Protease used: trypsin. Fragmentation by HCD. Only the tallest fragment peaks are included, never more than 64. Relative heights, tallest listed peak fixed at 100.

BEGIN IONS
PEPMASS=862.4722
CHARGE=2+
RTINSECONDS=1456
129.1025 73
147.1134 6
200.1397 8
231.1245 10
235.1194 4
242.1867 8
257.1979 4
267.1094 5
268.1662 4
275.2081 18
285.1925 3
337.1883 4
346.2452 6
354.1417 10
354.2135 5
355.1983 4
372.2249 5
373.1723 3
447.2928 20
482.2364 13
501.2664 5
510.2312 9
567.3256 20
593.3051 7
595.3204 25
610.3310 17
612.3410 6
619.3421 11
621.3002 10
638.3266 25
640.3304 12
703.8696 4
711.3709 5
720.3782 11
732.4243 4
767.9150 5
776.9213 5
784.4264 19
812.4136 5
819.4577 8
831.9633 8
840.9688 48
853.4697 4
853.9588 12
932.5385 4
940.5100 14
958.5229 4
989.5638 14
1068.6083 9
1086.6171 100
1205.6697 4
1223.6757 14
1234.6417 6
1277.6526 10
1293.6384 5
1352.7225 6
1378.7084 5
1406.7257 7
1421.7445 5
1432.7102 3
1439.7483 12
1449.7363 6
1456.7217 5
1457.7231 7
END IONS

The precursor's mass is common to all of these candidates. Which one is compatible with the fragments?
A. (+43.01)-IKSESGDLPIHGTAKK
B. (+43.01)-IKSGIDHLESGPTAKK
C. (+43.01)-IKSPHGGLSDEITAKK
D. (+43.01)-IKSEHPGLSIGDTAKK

Answer: D
b and y ions matched to peaks: 16 for A, 13 for B, 13 for C and 23 for D.

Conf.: very strong
Peak identities:
147.1134	y1
275.2081	y2
346.2452	y3
447.2928	y4
619.3421	y6
732.4243	y7
819.4577	y8
932.5385	y9
989.5638	y10
1086.6171	y11
1223.6757	y12
612.3410	y12^2
1352.7225	y13
1439.7483	y14
720.3782	y14^2
784.4264	y15^2
285.1925	b2
372.2249	b3
501.2664	b4
638.3266	b5
1277.6526	b12
1378.7084	b13
1449.7363	b14
1068.6083	y11-H2O
1205.6697	y12-H2O
1421.7445	y14-H2O
711.3709	y14-H2O^2
268.1662	b2-NH3
354.2135	b3-H2O
355.1983	b3-NH3
621.3002	b5-NH3
1432.7102	b14-NH3
129.1025	a1
257.1979	a2
610.3310	a5
853.4697	p-H2O^2
853.9588	p-NH3^2
200.1397	int. AK
235.1194	int. HP
267.1094	int. EH
354.1417	int. SEH
373.1723	int. SIGD
482.2364	int. KSEH